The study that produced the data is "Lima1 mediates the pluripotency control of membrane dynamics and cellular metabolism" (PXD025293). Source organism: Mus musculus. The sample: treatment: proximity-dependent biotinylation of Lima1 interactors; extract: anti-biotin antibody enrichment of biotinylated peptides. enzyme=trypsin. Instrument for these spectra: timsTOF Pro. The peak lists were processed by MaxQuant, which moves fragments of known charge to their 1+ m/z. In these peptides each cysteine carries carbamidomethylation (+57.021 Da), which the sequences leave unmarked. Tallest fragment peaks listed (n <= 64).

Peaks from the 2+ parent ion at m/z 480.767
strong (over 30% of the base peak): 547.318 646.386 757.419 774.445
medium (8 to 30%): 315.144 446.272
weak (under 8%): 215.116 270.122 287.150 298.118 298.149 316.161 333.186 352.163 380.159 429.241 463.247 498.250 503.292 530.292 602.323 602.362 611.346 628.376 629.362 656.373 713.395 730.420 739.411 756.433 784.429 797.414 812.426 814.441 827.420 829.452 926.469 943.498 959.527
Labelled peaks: 287.150: a2, 298.118: b2-NH3, 315.144: b2, 316.161: y3-NH3, 333.186: y3, 429.241: y4-NH3, 446.272: y4, 530.292: y5-NH3, 547.318: y5, 628.376: y6-H2O, 629.362: y6-NH3, 646.386: y6, 756.433: y7-H2O, 757.419: y7-NH3, 774.445: y7
Best hit: WQVTIGTR - 0.99
Calculated monoisotopic mass: 959.5189 Da
Bond coverage: 5 of 7
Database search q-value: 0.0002
Protein match: Small ribosomal subunit protein RACK1 (Rack1, P68040)
Location: 310-317
Protein's organism: Mus musculus
Observed mass: 959.519 Da
Peptide ends: one end was not made by the enzyme